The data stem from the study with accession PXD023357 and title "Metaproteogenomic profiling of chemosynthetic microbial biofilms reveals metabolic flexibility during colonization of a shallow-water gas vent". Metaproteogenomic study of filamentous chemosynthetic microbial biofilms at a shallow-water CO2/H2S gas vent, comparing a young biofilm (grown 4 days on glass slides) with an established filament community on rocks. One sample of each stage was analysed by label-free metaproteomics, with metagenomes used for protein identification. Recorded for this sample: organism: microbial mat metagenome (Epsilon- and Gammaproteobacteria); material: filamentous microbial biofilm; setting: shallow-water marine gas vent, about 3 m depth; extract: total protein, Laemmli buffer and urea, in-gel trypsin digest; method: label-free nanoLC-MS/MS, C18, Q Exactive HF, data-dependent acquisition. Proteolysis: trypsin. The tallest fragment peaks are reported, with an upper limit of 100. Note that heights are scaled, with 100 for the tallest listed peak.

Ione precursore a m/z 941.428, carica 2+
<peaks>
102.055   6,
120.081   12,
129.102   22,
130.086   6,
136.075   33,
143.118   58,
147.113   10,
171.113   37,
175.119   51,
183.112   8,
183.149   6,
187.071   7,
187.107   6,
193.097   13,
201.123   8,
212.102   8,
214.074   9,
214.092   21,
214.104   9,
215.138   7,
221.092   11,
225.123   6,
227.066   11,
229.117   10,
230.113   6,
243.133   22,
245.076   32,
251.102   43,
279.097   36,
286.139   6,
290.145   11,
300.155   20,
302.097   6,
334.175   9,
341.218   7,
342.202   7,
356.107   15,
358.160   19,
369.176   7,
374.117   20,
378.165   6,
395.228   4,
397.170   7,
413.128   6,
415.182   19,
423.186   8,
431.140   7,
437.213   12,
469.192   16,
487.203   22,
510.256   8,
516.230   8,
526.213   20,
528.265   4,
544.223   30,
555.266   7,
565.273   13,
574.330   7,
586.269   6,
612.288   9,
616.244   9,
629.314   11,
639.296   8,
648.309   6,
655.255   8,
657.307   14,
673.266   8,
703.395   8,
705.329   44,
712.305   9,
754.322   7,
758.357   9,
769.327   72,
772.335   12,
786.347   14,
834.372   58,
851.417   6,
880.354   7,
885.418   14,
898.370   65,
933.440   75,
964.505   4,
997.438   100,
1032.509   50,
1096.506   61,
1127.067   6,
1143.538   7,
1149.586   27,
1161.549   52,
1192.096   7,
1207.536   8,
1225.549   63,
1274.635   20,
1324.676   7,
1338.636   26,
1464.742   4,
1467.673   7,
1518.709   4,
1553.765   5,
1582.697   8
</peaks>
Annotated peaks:
175.119 → y1
290.145 → y2
437.213 → y3
565.273 → y4
712.305 → y5
769.327 → y6
898.370 → y7
997.438 → y8
1096.506 → y9
1225.549 → y10
1338.636 → y11
1467.673 → y12
1582.697 → y13
171.113 → b2
300.155 → b3
415.182 → b4
544.223 → b5
657.307 → b6
786.347 → b7
885.418 → b8
648.309 → y5-64
705.329 → y6-64
834.372 → y7-64
880.354 → y7-18
933.440 → y8-64
1032.509 → y9-64
1161.549 → y10-64
1207.536 → y10-18
1274.635 → y11-64
1518.709 → y13-64
397.170 → b4-18
526.213 → b5-18
639.296 → b6-18
143.118 → a2
516.230 → a5
629.314 → a6
758.357 → a7
187.071 → EG internal
201.123 → EV-28 internal
215.138 → IE-28 internal
225.123 → IE-18 internal
227.066 → ED-18 internal
229.117 → EV internal
243.133 → IE internal
245.076 → ED internal
286.139 → VEG internal
342.202 → LEV internal
356.107 → EDE-18 internal
358.160 → IED internal
374.117 → EDE internal
487.203 → IEDE internal
102.055 → imm E
120.081 → imm F
Interpretation: GIEDELEVVEGM(+15.99)QFDR 99%
Backbone bonds with an ion: 14 of 15
Observed mass: 1880.841 Da
Residues the ladder does not order: G1-I2